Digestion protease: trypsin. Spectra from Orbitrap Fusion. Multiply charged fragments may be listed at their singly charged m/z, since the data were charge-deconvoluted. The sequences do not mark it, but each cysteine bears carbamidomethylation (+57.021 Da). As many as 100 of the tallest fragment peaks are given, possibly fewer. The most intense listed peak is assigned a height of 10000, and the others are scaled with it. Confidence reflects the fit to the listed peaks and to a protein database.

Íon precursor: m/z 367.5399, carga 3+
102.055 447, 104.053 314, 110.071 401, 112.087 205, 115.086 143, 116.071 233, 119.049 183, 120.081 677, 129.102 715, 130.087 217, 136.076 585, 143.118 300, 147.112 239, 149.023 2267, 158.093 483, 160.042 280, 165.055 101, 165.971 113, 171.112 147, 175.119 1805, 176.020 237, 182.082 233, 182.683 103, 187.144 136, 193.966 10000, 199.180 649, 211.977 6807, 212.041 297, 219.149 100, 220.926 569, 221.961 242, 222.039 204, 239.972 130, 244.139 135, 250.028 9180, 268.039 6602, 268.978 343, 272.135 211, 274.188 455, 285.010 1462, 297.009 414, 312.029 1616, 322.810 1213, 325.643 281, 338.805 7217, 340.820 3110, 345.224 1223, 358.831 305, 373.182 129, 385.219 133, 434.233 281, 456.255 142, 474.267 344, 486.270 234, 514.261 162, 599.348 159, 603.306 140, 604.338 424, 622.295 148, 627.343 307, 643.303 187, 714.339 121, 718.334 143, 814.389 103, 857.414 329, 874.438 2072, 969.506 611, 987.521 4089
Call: LIRDEEAVR (confidence 0.99)
Mods: none | Molecular formula: C46H81N15O16 | Error: -0.6 ppm | Intensity explained: 18%
Peak annotations:
102.055,immonium E
112.087,immonium R-NH3
158.093,y1-NH3
175.119,y1
199.180,a2
274.188,y2
345.224,y3
456.255,y4-H2O
474.267,y4
599.348,a5
603.306,y5
627.343,b5
718.334,y6
857.414,y7-NH3
874.438,y7
969.506,y8-H2O
987.521,y8